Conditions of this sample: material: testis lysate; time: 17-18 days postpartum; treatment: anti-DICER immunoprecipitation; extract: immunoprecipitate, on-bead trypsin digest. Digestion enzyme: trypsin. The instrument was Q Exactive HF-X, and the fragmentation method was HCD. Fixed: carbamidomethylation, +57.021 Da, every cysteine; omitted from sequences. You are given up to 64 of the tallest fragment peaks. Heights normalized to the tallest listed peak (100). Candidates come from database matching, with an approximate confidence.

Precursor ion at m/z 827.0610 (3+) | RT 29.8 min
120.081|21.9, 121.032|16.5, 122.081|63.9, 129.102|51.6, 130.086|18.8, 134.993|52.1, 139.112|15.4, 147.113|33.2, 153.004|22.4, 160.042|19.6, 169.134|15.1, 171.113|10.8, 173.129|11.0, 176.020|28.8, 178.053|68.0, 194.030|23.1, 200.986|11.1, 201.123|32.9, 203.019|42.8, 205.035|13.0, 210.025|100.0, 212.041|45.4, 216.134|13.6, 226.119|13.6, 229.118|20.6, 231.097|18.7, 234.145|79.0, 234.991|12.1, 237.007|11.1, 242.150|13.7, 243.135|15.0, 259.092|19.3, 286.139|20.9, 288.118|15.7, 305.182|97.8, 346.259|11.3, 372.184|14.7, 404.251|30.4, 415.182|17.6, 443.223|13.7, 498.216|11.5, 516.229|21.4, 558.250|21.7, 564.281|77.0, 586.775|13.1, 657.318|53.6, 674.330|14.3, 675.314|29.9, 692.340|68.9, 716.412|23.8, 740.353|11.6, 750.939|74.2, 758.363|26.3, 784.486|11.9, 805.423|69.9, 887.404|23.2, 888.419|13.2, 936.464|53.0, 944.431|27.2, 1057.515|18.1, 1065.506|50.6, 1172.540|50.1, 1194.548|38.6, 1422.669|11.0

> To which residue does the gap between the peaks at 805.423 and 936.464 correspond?
The gap equals 131.041 and corresponds to methionine (M), which has a residue mass of 131.040.

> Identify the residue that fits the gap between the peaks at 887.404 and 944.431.
For a gap of 57.027, the match is glycine (G), with residue mass 57.021.

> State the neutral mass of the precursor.
The calculation (m/z − 1.00728) × 3 returns 2478.161 Da.

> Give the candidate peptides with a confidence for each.
NKEADVTEGLDLEEMLQCVASK (prob. 99%)

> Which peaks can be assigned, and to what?
129.102 [y1-18] | 130.086 [y1-17] | 147.113 [y1] | 171.113 [int GL] | 173.129 [int VT-28] | 201.123 [int VT] | 216.134 [y2-18] | 226.119 [b2-17] | 229.118 [int LD] | 231.097 [int TE] | 234.145 [y2] | 242.150 [int LQ] | 243.135 [int LE] | 259.092 [int EE] | 286.139 [int ADV] | 288.118 [int TEG] | 305.182 [y3] | 372.184 [b3] | 404.251 [y4] | 415.182 [int EADV] | 443.223 [b4] | 558.250 [b5] | 564.281 [y5] | 586.775 [b11(2+)] | 657.318 [b6] | 674.330 [y6-18] | 675.314 [y6-17] | 692.340 [y6] | 740.353 [b7-18] | 758.363 [b7] | 805.423 [y7] | 887.404 [b8] | 936.464 [y8] | 944.431 [b9] | 1057.515 [b10] | 1065.506 [y9] | 1172.540 [b11] | 1194.548 [y10] | 1422.669 [y12]